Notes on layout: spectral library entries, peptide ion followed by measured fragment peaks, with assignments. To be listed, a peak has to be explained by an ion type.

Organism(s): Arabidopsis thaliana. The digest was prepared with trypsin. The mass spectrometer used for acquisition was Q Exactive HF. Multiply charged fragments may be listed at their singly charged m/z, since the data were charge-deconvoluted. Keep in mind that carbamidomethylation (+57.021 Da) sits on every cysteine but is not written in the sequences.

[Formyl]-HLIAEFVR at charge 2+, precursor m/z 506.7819
72.0813 19 immonium V
86.0969 36 immonium L/I
110.0716 28 immonium H
120.0809 9 immonium F
138.0662 7 a1
166.0610 100 b1
175.1190 18 y1
251.1501 28 a2
261.1343 11 b2-H2O
279.1448 76 b2
364.2327 6 a3
392.2298 7 b3
421.2560 9 y3
550.2988 10 y4
621.3349 64 y5
734.4193 78 y6
847.5023 23 y7
Assignment confidence: 90%

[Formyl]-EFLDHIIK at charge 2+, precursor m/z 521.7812
84.0813 17 immonium K-NH3
86.0969 95 immonium L/I
102.0552 5 immonium E
110.0716 14 immonium H
120.0809 100 immonium F
129.1023 24 y1-H2O
130.0863 25 y1-NH3
147.1126 44 y1
251.1499 6 int(HI)
253.0926 7 int(DH)
260.1966 16 y2
287.1015 4 b2-H2O
366.1770 25 int(LDH)
373.2803 8 y3
479.2614 15 int(LDHI)
510.3408 15 y4
625.3668 37 y5
652.2669 5 b5-H2O
670.2814 22 b5
738.4507 44 y6
783.3658 18 b6
885.5197 13 y7
896.4528 7 b7
Assignment confidence: 85%